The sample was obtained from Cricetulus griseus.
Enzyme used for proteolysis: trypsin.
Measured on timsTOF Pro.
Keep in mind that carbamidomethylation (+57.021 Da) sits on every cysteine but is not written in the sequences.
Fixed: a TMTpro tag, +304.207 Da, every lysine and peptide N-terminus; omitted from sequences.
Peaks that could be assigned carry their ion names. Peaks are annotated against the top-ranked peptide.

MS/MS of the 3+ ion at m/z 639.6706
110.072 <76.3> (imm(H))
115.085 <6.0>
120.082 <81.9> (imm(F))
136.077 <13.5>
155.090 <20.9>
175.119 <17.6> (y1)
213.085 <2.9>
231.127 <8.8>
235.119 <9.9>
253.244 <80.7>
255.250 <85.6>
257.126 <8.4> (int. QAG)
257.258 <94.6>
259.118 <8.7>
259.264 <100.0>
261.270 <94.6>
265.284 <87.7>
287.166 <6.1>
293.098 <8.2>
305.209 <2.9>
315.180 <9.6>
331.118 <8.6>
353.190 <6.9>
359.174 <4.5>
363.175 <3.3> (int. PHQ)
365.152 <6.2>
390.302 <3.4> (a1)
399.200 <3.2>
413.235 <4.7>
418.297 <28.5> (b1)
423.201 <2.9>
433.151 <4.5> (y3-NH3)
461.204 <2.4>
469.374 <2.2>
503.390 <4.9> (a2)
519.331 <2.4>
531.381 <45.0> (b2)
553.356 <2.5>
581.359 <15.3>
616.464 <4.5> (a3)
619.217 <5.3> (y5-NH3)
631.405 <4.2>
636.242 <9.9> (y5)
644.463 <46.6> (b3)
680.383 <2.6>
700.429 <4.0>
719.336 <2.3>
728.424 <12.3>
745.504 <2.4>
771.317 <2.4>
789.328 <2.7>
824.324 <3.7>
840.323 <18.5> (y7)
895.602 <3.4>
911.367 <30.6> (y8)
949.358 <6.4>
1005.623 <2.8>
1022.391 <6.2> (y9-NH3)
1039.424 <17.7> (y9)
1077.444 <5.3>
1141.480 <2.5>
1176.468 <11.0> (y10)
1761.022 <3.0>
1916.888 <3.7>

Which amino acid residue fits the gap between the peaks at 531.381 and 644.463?
The two peaks differ by 113.082; this matches leucine or isoleucine (L/I), residue mass 113.084.

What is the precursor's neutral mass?
1915.990 Da, found by subtracting 1.00728 from the m/z and multiplying the difference by 3.

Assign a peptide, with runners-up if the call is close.
LLLPHQAGFGECDR, near certain

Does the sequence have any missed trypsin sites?
Missed sites: 0.

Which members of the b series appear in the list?
b1, b2 and b3.

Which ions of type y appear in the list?
y1, y5, y7, y8, y9 and y10.

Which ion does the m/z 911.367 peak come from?
That's y8 at m/z 911.367, in other words the last 8 residues (AGFGECDR), charge 1+.